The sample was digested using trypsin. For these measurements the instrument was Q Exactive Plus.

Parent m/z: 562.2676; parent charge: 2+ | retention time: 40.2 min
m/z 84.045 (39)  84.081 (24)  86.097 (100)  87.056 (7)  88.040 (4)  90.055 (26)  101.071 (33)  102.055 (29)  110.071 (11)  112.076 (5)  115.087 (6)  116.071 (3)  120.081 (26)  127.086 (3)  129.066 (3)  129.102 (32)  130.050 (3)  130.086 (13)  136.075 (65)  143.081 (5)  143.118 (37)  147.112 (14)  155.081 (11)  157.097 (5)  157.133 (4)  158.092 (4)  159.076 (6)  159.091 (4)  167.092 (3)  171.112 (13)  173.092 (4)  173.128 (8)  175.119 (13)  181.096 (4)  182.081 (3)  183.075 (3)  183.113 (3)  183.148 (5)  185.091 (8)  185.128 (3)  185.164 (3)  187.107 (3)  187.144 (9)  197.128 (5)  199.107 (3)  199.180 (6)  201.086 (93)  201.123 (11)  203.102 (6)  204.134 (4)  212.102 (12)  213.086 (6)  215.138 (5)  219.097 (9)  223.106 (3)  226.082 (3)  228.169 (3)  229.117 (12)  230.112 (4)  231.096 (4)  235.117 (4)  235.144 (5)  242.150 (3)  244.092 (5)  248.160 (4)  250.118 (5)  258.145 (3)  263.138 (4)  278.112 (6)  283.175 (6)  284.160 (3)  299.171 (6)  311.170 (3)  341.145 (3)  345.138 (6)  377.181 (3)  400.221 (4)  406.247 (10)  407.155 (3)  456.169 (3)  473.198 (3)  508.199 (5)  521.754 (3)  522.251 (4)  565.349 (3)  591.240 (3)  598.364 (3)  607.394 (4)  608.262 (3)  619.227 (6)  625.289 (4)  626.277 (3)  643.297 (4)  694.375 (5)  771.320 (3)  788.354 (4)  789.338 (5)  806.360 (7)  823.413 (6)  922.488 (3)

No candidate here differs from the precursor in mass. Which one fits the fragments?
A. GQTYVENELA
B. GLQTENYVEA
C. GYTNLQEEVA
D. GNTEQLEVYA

Answer: B
A count of matched b and y ions gives 1 for A, 7 for B, 2 for C and 2 for D.

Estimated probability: 0.99
Assigned peaks: 86.097 is imm L/I, 201.086 is y(2)-H2O, 136.075 is imm Y, 84.045 is imm E-H2O, 143.118 is a(2), 101.071 is imm Q, 102.055 is imm E, 90.055 is y(1), 171.112 is b(2), 219.097 is y(2), 87.056 is imm N, 806.360 is b(7), 299.171 is b(3), 345.138 is TEN internal, 789.338 is b(7)-NH3, 508.199 is TENY internal, 788.354 is b(7)-H2O, 643.297 is b(6), 400.221 is b(4), 625.289 is b(6)-H2O, 626.277 is b(6)-NH3, 377.181 is NYV internal, 407.155 is ENY internal, 473.198 is QTEN internal